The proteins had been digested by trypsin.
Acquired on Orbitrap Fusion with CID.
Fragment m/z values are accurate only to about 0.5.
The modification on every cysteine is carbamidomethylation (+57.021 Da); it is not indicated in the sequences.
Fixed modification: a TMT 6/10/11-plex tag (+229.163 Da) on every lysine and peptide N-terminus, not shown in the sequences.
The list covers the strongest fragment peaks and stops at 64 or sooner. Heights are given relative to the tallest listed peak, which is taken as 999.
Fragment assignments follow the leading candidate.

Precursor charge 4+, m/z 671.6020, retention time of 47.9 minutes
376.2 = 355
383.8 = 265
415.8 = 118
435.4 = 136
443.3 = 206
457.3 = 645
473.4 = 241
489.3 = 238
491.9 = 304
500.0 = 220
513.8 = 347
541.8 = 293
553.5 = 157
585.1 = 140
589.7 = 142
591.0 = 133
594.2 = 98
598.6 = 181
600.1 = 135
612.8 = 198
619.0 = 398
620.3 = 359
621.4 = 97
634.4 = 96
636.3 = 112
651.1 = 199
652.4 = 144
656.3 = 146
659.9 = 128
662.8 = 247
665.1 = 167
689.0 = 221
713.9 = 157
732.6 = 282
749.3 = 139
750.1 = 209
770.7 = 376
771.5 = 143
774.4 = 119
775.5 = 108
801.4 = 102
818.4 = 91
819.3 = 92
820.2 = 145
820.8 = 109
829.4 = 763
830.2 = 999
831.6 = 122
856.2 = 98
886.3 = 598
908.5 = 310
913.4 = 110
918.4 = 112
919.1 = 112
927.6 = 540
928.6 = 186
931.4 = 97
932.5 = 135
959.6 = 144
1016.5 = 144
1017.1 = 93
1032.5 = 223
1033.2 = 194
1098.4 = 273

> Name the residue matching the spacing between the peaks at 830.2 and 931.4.
Gap: 101.2 | Match: threonine (T) | Residue mass: 101.0

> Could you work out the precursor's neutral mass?
In daltons, 2682.379, from (m/z − 1.00728) × 4.

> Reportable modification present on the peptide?
No modification to report.

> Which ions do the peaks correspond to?
y1 +K (376.2) | y2 +L (489.3) | y3 +M (620.3) | y5 +PI (830.2) | y6 +T (931.4) | y10(2+) (656.3) | y11(2+) +D (713.9) | y13(2+) +CA (829.4) | y14(2+) +I (886.3) | y15(2+) +F (959.6) | y16(2+) +N (1016.5) | b4 (652.4) | b5(2+) +N (383.8) | b6 +F (913.4) | b6(2+) (457.3) | b7(2+) +I (513.8) | b15(2+) (927.6) | b15(3+) (619.0) | b17(2+) +PI (1032.5) | y12(2+) or b5-NH3 (749.3) | y3 13C (621.4)

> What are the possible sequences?
- GHEVNFICADDAHGTPIMLK, 99%

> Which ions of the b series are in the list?
b4, b5, b6, b7, b15 and b17.